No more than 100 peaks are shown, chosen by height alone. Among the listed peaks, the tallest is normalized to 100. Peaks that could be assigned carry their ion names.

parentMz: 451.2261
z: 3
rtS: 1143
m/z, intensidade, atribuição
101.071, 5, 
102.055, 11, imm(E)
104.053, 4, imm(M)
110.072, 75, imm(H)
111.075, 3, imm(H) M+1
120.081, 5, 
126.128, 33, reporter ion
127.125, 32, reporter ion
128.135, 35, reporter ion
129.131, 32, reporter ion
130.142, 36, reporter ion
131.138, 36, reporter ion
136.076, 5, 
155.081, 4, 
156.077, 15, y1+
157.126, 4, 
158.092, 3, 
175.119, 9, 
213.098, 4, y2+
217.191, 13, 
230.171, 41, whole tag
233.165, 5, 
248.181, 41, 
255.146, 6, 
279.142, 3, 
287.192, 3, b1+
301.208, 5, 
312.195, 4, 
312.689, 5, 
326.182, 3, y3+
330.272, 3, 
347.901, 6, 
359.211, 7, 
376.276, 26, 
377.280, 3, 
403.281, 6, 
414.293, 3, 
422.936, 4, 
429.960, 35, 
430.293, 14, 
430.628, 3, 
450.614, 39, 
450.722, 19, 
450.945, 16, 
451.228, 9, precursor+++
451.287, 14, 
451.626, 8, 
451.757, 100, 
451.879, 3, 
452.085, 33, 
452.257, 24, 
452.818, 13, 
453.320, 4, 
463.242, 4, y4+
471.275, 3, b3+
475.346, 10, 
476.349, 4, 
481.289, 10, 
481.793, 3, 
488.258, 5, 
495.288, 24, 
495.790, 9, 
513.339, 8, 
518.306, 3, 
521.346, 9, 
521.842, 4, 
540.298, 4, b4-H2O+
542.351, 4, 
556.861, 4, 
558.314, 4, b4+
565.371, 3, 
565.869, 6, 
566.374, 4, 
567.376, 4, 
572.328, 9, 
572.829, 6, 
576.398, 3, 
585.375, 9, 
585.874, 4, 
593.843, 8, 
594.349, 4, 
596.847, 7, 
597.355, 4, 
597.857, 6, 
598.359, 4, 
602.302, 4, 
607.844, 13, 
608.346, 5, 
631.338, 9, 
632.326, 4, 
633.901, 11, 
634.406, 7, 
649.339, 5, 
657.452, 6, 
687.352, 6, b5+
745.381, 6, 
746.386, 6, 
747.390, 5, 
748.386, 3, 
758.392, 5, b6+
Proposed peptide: [TMT6plex]-GPSSEAMHLGH
ID confidence: probable
Elemental formula: C54[13C]4H91N16[15N]O18S
Calculated monoisotopic mass: 1350.6553 Da
Precursor mass error: +0.8 ppm
Intensity explained: 34%
Cleavages seen: 9 of 10
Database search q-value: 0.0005
Precursor neutral mass: 1350.656 Da
Specificity: one end was not made by the enzyme
Order taken from the database: P2-S3

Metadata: Sampled organism(s): Rattus norvegicus. Digestion: trypsin. Recorded with HCD fragmentation (instrument: Q Exactive HF).